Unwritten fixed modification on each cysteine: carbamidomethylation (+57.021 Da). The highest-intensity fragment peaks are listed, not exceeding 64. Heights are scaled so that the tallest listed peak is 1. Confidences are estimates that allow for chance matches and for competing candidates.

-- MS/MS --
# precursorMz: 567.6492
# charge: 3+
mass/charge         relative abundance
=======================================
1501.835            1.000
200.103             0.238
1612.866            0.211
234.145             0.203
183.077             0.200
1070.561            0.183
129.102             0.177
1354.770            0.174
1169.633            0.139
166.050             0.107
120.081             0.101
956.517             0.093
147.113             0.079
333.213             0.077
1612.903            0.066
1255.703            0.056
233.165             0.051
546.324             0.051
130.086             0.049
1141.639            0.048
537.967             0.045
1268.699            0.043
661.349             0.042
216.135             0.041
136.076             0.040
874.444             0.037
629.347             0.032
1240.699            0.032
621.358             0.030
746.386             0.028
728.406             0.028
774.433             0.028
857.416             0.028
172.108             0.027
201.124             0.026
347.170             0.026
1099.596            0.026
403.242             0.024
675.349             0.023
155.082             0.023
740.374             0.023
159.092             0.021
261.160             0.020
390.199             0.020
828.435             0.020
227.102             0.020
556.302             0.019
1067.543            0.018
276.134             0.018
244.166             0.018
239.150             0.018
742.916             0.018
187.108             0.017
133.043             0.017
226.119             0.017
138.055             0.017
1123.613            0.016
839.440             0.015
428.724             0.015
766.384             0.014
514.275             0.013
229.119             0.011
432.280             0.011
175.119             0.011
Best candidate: AQFVRPEVLDNVVSK
Posterior probability: 0.99
Chemical formula: C76H125N21O23 | Monoisotopic mass: 1699.9257 Da | Matched intensity: 68% | Backbone bonds with an ion: 12 of 14 | From protein: Phosphoribosylformylglycinamidine synthase (NEMVEDRAFT_v1g79992, A7RFF5) | Taxon: Nematostella vectensis
Ion assignments:
y1 147.113
y2 234.145
y3 333.213
y4 432.280
y5 546.324
y6 661.349
y7 774.433
y10 1099.596
y11 1255.703
y12 1354.770
y13 1501.835
b2 200.103
b3 347.170
b7 828.435
y1-H2O 129.102
y1-NH3 130.086
y2-H2O 216.135
y14-NH3 1612.866
b2-NH3 183.077
a2 172.108
int. VS 187.108
int. EV-CO 201.124
int. PE 227.102
int. EV 229.119
int. QF 276.134
int. FVR 403.242
immonium F 120.081

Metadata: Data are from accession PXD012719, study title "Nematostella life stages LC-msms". The sample was taken from Nematostella vectensis. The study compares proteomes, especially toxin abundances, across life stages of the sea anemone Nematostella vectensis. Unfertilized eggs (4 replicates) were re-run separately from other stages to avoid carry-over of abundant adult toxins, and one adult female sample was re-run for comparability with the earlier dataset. Proteins were proteolysed with trypsin. Spectra from Q Exactive. These are deconvoluted peaks, so an ion of higher charge, the precursor included, can appear at its 1+ m/z.